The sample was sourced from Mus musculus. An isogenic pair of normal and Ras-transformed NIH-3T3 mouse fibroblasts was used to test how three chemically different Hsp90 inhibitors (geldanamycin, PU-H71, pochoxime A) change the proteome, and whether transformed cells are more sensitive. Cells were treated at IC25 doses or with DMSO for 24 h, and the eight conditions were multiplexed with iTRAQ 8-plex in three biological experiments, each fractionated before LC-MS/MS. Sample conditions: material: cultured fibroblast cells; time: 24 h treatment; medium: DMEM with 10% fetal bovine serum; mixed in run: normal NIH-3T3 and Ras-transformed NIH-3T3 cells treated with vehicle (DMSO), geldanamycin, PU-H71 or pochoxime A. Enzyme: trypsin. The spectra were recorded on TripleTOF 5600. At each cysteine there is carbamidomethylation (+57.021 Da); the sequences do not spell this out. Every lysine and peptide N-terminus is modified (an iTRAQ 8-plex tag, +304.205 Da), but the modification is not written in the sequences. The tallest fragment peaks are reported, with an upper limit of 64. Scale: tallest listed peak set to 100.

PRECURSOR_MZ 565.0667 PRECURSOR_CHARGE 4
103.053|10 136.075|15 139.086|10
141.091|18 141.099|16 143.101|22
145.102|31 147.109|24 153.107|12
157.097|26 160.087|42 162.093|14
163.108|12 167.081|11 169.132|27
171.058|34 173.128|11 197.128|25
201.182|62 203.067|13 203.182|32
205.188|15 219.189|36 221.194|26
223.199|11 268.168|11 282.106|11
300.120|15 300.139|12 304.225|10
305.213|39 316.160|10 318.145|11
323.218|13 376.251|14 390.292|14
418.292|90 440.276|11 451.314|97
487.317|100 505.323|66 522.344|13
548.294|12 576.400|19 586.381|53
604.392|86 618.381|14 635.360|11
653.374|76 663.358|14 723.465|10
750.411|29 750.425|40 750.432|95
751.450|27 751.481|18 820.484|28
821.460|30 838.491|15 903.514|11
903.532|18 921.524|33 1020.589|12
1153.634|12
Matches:
1) LSVFSTVDSPVAPSDK, 0.99
Chemical formula: C87[13C]14H165N23[15N]2O32 | Calculated mass: 2256.2463 Da | Precursor mass error: -3.8 ppm | Share of listed intensity explained: 53% | Bonds covered: 10 of 15 | Source protein: Presequence protease, mitochondrial (Pitrm1, Q8K411) | Observed mass: 2256.238 Da | Order not fixed by the main ion series: T6-D8, S9-V11, S14-D15
Fragment matches: y1 451.314, y3 653.374, y4 750.432, y5 821.460, b1 418.292, b2 505.323, b3 604.392, b4 751.450, b5 838.491, b8 1153.634, y3-H2O 635.360, y6-NH3 903.514, b2-H2O 487.317, b3-H2O 586.381, b5-H2O 820.484, b6-H2O 921.524, b7-H2O 1020.589, a1 390.292, a3 576.400, a4 723.465, internal PV-CO 169.132, internal PV 197.128